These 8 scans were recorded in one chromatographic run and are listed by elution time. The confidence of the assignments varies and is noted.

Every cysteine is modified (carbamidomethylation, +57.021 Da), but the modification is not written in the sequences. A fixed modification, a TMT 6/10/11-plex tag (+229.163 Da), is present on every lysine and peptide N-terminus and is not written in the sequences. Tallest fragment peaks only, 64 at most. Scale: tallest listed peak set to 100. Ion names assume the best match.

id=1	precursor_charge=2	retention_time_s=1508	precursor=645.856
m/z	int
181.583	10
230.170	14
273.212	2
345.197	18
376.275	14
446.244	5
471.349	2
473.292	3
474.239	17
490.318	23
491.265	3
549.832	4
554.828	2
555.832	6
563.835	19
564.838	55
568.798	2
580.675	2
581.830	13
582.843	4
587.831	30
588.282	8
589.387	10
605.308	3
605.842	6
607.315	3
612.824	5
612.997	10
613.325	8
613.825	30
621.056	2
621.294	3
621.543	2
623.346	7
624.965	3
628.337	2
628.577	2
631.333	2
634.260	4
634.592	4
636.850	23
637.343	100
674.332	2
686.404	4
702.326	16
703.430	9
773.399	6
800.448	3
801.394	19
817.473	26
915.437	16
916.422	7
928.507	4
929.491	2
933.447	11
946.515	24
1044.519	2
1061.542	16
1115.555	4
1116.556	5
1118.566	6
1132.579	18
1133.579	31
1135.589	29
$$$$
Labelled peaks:
230.170,whole tag
345.197,b1
376.275,y1
446.244,a2
473.292,y2-NH3
474.239,b2
490.318,y2
588.282,b3
589.387,y3
636.850,precursor-H2O²⁺
637.343,precursor-NH3²⁺
674.332,a4
686.404,y4-NH3
702.326,b4
703.430,y4
773.399,a5
800.448,y5-NH3
801.394,b5
817.473,y5
915.437,b6
928.507,y6-H2O
929.491,y6-NH3
946.515,y6
Proposed sequence: DENNVNK (confident)
Chemical formula: C48[13C]8H93N13[15N]2O19 | Backbone bonds with an ion: 6 of 6 | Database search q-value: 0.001

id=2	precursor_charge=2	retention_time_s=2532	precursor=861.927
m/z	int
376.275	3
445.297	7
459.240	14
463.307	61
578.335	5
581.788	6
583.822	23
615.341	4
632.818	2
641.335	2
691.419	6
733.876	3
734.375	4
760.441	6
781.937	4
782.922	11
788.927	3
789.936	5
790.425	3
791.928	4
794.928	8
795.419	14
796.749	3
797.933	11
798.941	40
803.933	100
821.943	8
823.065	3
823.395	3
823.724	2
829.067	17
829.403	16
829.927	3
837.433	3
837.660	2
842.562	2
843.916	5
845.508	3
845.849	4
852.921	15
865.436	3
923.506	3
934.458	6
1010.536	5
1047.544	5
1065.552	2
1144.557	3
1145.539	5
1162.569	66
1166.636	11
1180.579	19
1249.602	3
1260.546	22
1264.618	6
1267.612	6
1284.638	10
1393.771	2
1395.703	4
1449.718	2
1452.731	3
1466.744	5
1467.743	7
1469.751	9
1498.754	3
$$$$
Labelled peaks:
376.275,y1
445.297,y2-H2O
459.240,b2
463.307,y2
578.335,y3
581.788,b8-H3PO4²⁺
583.822,y8-H3PO4²⁺
615.341,b3
641.335,y9-H3PO4²⁺
691.419,y4
760.441,y5-H3PO4
852.921,precursor-H2O²⁺
865.436,b5
923.506,y6-H3PO4
934.458,b6-H3PO4
1010.536,y7-H3PO4
1047.544,b7-H3PO4
1162.569,b8-H3PO4
1166.636,y8-H3PO4
1249.602,b9-H3PO4
1260.546,b8
1264.618,y8
Proposed sequence: NDRSYS[+79.9663]LDSK (confident)
Chemical formula: C64[13C]8H118N17[15N]2O27P | Backbone bonds with an ion: 7 of 9 | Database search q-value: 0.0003

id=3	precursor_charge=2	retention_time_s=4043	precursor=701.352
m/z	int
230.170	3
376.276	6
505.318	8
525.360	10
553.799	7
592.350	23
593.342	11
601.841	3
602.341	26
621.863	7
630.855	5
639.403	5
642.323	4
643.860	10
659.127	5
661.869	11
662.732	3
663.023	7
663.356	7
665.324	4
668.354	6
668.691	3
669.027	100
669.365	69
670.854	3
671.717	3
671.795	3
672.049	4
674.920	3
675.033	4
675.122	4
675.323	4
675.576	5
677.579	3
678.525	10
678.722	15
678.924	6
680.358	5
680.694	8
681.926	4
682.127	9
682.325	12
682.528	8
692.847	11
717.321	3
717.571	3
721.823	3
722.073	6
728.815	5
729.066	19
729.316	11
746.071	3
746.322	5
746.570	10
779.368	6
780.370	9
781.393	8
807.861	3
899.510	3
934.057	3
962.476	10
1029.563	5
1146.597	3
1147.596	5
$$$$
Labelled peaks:
230.170,whole tag
525.360,b3-H3PO4
639.403,b4-H3PO4
665.324,y5
692.847,precursor-NH3²⁺
779.368,y6
899.510,b6-H3PO4
Proposed sequence: IVT[+79.9663]NPYERT (probable)
Chemical formula: C56[13C]4H98N14[15N]O21P | Backbone bonds with an ion: 2 of 8 | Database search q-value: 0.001

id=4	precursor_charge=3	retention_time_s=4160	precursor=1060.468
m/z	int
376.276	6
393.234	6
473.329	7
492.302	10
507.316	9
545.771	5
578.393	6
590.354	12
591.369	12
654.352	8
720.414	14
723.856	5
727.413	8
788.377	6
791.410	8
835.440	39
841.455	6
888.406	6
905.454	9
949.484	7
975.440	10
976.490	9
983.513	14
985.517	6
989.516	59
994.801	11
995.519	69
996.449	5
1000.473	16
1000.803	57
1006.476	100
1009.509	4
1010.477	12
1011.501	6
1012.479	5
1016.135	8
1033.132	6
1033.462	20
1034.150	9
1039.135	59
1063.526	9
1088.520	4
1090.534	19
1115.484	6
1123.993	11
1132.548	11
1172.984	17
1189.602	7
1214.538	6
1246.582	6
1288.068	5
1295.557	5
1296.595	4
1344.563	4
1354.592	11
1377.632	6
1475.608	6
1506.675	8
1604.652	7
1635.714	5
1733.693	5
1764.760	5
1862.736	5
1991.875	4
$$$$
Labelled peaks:
376.276,y1
393.234,b1
492.302,b2
507.316,y2
545.771,y7²⁺
590.354,y3-CH4SO
591.369,b3
654.352,y3
720.414,b4
723.856,y10²⁺
727.413,y4-CH4SO
788.377,y11²⁺
791.410,y4
835.440,b5
841.455,y5-CH4SO
905.454,y5
949.484,b6
975.440,y14²⁺
976.490,y6
1039.135,precursor-CH4SO³⁺
1063.526,b7
1090.534,y7
1123.993,y17-H3PO4²⁺
1132.548,b8-H3PO4
1172.984,y17²⁺
1189.602,y8
1214.538,b19-H3PO4²⁺
1246.582,b9-H3PO4
1295.557,y20-H3PO4²⁺
1344.563,b9
1377.632,b10-H3PO4
1475.608,b10
1506.675,b11-H3PO4
1604.652,b11
1635.714,b12-H3PO4
1733.693,b12
1764.760,b13-H3PO4
1862.736,b13
1991.875,b15-H3PO4
Proposed sequence: YVVEDNNS[+79.9663]NMEEEQVNANHM[+15.9949]MK (probable)
Chemical formula: C122[13C]8H206N33[15N]2O49PS3 | Backbone bonds with an ion: 21 of 21 | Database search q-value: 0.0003

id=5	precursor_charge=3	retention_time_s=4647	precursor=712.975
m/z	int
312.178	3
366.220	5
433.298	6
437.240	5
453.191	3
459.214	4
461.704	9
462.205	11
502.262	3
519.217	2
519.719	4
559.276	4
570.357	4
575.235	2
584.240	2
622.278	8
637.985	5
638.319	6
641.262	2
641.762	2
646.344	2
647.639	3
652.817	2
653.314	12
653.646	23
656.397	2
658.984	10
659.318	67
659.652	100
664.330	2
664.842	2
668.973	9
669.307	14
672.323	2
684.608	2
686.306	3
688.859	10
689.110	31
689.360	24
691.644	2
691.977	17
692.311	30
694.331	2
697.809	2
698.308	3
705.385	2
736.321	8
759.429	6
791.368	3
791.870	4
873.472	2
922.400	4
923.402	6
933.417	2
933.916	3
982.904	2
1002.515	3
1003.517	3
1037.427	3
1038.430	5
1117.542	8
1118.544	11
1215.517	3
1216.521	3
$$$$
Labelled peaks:
312.178,y2
453.191,y6-NH3²⁺
459.214,y3
461.704,y6²⁺
519.217,y7²⁺
622.278,y4
646.344,b4-H3PO4
672.323,y5-CH4SO
691.644,precursor-CH4SO³⁺
736.321,y5
759.429,b5-H3PO4
873.472,b6-H3PO4
922.400,y6
1002.515,b7-H3PO4
1003.517,b7-H3PO4 isotope
1037.427,y7
1117.542,b8-H3PO4
1118.544,b8-H3PO4 isotope
1215.517,b8
1216.521,y9-CH4SO
Proposed sequence: SM[+15.9949]LS[+79.9663]LNEDWNYM[+15.9949]HR (possible); alternatively S[+79.9663]M[+15.9949]LSLNEDWNYM[+15.9949]HR (possible)
The site of the modification is ambiguous.

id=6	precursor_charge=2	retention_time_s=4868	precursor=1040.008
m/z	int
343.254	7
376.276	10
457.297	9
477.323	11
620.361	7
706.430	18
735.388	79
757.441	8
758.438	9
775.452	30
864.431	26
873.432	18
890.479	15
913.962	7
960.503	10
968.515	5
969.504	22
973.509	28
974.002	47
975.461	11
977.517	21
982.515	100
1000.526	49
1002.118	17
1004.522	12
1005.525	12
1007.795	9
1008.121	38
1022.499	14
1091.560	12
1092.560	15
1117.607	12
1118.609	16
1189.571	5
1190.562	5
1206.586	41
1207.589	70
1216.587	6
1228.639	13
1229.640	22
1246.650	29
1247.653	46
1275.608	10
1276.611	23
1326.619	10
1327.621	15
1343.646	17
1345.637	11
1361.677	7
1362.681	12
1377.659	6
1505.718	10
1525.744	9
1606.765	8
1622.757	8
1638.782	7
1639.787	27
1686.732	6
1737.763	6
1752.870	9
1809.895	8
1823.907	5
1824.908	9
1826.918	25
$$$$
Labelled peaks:
343.254,b1
376.276,y1
457.297,b2
477.323,y2
620.361,b3
706.430,y4
735.388,b4
775.452,y5-H3PO4
864.431,b5
873.432,y5
890.479,y6-H3PO4
977.517,b6
1004.522,y7-H3PO4
1005.525,y7-H3PO4 isotope
1091.560,b7
1092.560,b7 isotope
1117.607,y8-H3PO4
1118.609,y8-H3PO4 isotope
1206.586,b8
1246.650,y9-H3PO4
1275.608,b9-H3PO4
1326.619,y9-H2O
1327.621,y9-H2O isotope
1361.677,y10-H3PO4
1638.782,y12-H3PO4
Proposed sequence: INYDELNDS[+79.9663]TQTK (probable)
Chemical formula: C80[13C]8H142N19[15N]2O34P | Backbone bonds with an ion: 11 of 12 | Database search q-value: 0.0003

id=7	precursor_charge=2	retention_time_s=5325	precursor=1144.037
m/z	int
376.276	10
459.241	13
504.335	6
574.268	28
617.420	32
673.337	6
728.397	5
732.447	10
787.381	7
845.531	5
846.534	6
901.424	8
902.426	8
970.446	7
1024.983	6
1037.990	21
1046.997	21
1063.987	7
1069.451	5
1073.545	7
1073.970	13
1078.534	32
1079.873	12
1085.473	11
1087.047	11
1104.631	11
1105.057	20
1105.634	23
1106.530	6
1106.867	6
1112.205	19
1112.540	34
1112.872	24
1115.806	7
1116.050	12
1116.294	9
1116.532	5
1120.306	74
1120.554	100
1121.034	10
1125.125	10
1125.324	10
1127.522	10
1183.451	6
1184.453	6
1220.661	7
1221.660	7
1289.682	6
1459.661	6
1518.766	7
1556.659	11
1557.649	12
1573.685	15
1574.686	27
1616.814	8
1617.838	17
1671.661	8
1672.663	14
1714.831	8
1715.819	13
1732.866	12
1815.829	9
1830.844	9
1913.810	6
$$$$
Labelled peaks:
376.276,y1
459.241,b2
504.335,y2
574.268,b3
617.420,y3
673.337,b4
732.447,y4
787.381,b5
845.531,y5
846.534,y5 isotope
901.424,b6
902.426,b6 isotope
970.446,b7-H3PO4
1085.473,b8-H3PO4
1104.631,y7
1183.451,b8
1184.453,b8 isotope
Proposed sequence: NDDVNNS[+79.9663]DMQIDLQK (confident)
Chemical formula: C85[13C]8H154N23[15N]2O37PS | Backbone bonds with an ion: 11 of 14 | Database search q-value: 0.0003

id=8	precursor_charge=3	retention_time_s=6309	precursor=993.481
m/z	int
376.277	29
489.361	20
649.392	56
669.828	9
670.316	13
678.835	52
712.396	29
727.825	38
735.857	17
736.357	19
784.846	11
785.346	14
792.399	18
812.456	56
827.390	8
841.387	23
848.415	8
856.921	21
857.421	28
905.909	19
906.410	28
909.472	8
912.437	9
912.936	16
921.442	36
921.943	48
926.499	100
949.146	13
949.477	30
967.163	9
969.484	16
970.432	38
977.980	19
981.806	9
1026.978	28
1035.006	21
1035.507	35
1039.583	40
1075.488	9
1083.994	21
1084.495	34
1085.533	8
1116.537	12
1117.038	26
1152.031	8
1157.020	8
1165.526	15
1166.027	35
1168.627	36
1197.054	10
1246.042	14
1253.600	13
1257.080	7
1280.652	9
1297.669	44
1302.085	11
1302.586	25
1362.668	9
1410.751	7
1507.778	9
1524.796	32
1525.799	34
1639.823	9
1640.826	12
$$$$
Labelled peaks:
376.277,y1
489.361,y2
649.392,y3
670.316,b9²⁺
678.835,b10-H3PO4²⁺
712.396,b4-H2O
727.825,b10²⁺
735.857,b11-H3PO4²⁺
736.357,b11-H3PO4²⁺ isotope
784.846,b11²⁺
785.346,b11²⁺ isotope
792.399,b12-H3PO4²⁺
812.456,y4
841.387,b12²⁺
856.921,b13-H3PO4²⁺
857.421,b13-H3PO4²⁺ isotope
905.909,b13²⁺
906.410,b13²⁺ isotope
909.472,y5-NH3
921.442,b14-H3PO4²⁺
921.943,b14-H3PO4²⁺ isotope
926.499,y5
970.432,b14²⁺
977.980,b15-H3PO4²⁺
1026.978,b15²⁺
1035.006,b16-H3PO4²⁺
1035.507,b16-H3PO4²⁺ isotope
1039.583,y6
1075.488,b16-NH3²⁺
1083.994,b16²⁺
1084.495,b16²⁺ isotope
1116.537,b17-H3PO4²⁺
1117.038,b17-H3PO4²⁺ isotope
1157.020,b17-NH3²⁺
1165.526,b17²⁺
1166.027,b17²⁺ isotope
1168.627,y7
1280.652,y8-NH3
1297.669,y8
1302.085,b19²⁺
1302.586,b19²⁺ isotope
1410.751,y9
1507.778,y10-NH3
1524.796,y10
1525.799,y10 isotope
1639.823,y11
1640.826,y11 isotope
Proposed sequence: ERQSGET[+79.9663]LEDNIEEINYCIK (likely); alternatively ERQS[+79.9663]GETLEDNIEEINYCIK (unlikely)
The site of the modification is ambiguous.

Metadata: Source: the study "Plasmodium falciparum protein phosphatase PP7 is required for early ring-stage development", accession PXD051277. Sample source (organism): Plasmodium falciparum 3D7. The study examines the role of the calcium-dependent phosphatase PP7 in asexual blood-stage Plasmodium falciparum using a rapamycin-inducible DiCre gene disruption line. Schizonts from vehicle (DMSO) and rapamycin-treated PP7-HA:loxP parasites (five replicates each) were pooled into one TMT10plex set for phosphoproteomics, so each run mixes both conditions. Experimental condition: strain: 3D7 DiCre PP7-HA:loxP; material: schizonts (saponin-lysed parasite pellet); medium: RPMI 1640 with Albumax II in human erythrocytes; extract: SMOAC phosphopeptide enrichment, basic reversed-phase fractionation; tmt channels: vehicle (DMSO) vs rapamycin-induced PP7 disruption, 5 each; fraction: fraction 4. Cleavage enzyme: trypsin. Setup: Orbitrap Eclipse, CID.